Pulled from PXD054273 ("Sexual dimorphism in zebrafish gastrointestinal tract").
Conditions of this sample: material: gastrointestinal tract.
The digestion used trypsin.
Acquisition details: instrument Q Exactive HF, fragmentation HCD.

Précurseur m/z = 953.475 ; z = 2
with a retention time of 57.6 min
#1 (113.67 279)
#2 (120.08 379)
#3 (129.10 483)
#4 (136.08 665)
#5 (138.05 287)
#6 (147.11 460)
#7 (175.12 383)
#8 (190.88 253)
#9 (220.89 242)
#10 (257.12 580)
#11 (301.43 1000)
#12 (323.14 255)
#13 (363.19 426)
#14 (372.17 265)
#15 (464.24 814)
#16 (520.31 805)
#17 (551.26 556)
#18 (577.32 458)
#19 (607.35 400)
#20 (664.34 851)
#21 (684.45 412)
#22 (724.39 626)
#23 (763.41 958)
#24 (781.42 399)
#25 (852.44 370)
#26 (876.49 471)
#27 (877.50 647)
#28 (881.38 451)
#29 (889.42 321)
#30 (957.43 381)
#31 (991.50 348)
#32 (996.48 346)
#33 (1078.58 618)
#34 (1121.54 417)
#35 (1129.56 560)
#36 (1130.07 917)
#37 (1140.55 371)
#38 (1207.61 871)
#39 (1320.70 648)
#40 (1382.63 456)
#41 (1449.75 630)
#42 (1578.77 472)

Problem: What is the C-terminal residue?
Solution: That is lysine (K).

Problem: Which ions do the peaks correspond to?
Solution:
* 147.11 = y1
* 520.31 = y4
* 607.35 = y5
* 1078.58 = y9
* 1320.70 = y11
* 1449.75 = y12
* 257.12 = b3
* 129.10 = y1-18
* 136.08 = imm Y

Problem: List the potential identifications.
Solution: AGQAEELETLQESPIYK
Match confidence: 0.99

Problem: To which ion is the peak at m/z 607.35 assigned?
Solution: Identity of m/z 607.35: y5 - the last 5 residues (SPIYK), charge 1+.

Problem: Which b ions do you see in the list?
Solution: b3.

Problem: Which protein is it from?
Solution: Palmitoyl-protein thioesterase 1 (ppt1, F1R8J6), residues 246 to 262.

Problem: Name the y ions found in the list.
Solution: y1, y4, y5, y9, y11 and y12.